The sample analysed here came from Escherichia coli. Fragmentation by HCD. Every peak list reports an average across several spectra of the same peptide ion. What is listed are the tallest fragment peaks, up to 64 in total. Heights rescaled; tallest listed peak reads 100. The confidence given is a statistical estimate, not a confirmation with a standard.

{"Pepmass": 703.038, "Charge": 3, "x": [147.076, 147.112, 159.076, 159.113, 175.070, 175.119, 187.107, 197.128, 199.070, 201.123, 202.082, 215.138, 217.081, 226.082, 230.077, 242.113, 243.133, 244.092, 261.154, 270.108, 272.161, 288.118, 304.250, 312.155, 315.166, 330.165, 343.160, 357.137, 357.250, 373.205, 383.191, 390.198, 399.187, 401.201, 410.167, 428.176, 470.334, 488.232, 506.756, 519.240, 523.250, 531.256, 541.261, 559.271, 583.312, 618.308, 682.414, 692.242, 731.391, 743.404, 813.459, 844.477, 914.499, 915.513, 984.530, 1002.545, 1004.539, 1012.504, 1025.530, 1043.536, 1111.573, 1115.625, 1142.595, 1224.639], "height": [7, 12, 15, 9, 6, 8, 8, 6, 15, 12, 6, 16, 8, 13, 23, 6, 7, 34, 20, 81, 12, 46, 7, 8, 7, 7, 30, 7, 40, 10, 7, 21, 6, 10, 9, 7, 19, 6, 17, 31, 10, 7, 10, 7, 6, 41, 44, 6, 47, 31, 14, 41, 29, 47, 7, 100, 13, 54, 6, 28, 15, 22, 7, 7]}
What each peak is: 147.112 = y1 +K, 357.250 = y3 +PL, 470.334 = y4 +L, 682.414 = y6 +PD, 813.459 = y7 +M, 914.499 = y8 +T, 1043.536 = y9 +E, 1142.595 = y10 +V, 243.133 = b2 +LE, 390.198 = b3 +F, 1025.530 = y9-H2O, 215.138 = a2
Possible identities:
1. LEFSVKSSSVETMPDLPLK (confident, 99%)
Mods: none; Chemical formula: C94H155N21O31S; Monoisotopic mass: 2106.0919 Da; Matched intensity: 20%; Taxon: Escherichia coli; Order taken from the database: L1-E2, S4-S9, P14-D15, P17-L18